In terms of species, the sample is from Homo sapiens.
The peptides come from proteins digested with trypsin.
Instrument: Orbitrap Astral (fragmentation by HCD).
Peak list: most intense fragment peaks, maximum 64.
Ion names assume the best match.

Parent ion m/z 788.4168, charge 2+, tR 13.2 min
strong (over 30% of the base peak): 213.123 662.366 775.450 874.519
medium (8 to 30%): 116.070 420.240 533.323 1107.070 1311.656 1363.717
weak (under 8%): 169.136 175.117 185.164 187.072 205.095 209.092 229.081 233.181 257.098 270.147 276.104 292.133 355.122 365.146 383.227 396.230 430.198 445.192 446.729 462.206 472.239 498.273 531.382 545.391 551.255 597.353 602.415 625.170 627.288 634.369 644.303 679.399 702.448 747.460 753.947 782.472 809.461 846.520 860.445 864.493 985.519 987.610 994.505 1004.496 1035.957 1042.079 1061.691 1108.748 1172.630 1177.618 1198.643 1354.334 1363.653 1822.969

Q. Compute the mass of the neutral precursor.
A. 1574.819 Da. Working: subtract the proton mass 1.00728 from the m/z, then multiply by 2.

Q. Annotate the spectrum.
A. 116.07 y1; 213.12 y2; 420.24 b1; 533.32 b2; 634.37 a3; 662.37 b3; 747.46 a4; 775.45 b4; 846.52 a5; 874.52 b5; 987.61 b6; 1363.72 b9

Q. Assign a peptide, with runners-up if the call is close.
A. (+304.21)-DLEIVLC(+57.02)SEPP
Posterior probability: 99%
Next best: -

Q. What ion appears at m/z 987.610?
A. The peak at m/z 987.610 is b6: the first 6 residues (DLEIVL), charge 1+.

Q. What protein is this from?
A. Calretinin (CALB2, P22676), residues 260 to 270.